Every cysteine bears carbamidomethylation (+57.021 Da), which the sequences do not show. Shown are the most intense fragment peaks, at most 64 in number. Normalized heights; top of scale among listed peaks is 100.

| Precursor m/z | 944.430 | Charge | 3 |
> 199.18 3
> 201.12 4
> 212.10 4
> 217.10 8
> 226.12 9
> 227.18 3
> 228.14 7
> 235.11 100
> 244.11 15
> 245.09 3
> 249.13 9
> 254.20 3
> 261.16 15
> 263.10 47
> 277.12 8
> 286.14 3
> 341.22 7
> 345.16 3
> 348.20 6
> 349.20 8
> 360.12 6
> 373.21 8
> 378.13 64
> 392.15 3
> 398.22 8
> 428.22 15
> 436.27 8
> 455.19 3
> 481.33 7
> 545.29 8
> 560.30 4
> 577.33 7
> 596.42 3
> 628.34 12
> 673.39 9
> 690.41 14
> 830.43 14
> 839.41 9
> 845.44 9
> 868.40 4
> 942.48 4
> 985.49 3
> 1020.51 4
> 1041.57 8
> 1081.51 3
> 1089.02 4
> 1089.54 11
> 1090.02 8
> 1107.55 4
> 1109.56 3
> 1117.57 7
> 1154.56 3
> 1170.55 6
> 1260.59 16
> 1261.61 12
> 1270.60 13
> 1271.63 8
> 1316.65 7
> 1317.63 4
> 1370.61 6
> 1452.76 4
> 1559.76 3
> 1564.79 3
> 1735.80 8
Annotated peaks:
ion	m/z
a2	235.11
b2-H2O	245.09
int FE-CO	249.13
y2	261.16
b2	263.10
int FE	277.12
b3-H2O	360.12
b3	378.13
int DFE	392.15
y3	398.22
y4	545.29
y6	830.43
y18++	1089.02
y9-NH3	1170.55
Sequence: DFDFESANAQFNKEEIDREFHNK at M+1, probability 65% / DFDFESANAQFN[+0.9840]KEEIDREFHNK, probability 20% / something else, probability 15%
Source protein: Protein LSM14 homolog A (LSM14A, Q8ND56)
Protein's organism: Homo sapiens
Precursor neutral mass: 2830.268 Da (M+1 peak)

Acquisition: Source organism: Homo sapiens. Sample conditions: material: eutopic endometrial stromal cells; method: SILAC spike-in standard, Q Exactive LC-MS/MS. enzyme=trypsin. These are HCD spectra.